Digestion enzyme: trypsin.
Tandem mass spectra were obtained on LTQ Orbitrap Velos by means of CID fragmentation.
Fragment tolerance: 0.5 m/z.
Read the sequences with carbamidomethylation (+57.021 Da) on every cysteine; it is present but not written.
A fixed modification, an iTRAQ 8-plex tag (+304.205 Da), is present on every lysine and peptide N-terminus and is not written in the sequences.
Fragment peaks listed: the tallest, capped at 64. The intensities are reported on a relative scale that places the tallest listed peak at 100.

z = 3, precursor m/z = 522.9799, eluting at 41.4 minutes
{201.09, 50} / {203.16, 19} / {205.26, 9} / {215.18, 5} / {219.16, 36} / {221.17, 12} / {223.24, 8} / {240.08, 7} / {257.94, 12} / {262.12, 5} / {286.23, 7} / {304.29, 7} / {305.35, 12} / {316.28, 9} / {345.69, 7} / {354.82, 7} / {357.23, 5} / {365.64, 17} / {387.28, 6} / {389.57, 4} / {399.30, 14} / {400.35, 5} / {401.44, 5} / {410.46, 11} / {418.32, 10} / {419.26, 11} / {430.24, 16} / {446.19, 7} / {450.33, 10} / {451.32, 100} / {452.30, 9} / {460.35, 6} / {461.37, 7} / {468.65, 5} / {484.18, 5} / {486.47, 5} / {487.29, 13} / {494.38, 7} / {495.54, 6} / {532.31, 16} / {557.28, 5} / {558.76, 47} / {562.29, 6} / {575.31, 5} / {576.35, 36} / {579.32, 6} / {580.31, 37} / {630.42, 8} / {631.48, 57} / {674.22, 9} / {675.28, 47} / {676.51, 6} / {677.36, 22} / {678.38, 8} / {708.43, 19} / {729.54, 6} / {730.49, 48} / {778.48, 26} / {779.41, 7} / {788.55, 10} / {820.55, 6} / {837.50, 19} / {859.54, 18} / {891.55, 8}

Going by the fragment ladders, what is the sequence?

The precursor at m/z 522.9799 with charge 3+ has a neutral mass of 1565.918 Da.

y series, C-terminal end first, starting from the mass of water plus a proton (19.018):
y1 451.32: +432.30 = K(+304.21)
y2 580.31: +128.99 = E
y3 708.43: +128.12 = Q
y4 837.50: +129.07 = E
Delta (MH+ - last y): 729.43 = residues left unassigned

In the b series, reading runs from the N-terminus and begins at a proton (1.007):
b1 418.32: +417.31 = L/I with the terminal +304.21
b2 532.31: +113.99 = N
b3 631.48: +99.17 = V
b4 730.49: +99.01 = V
b5 859.54: +129.05 = E
Going from the last b ion to the whole peptide (MH+ minus water): 689.37 = residues left unassigned

The matched peptide is LNVVEQEK, calculated mass 1565.924 Da. The steps do not tell L from I, so the letters chosen there are not shown by the ladders.

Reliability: 0.99
Fragment assignments: 451.32 (y1) | 580.31 (y2) | 708.43 (y3) | 354.82 (y3²⁺) | 837.50 (y4) | 419.26 (y4²⁺) | 575.31 (y7²⁺) | 418.32 (b1) | 532.31 (b2) | 631.48 (b3) | 730.49 (b4) | 365.64 (b4²⁺) | 859.54 (b5) | 430.24 (b5²⁺) | 494.38 (b6²⁺) | 558.76 (b7²⁺) | 562.29 (y2-H2O) | 452.30 (y1 isotope)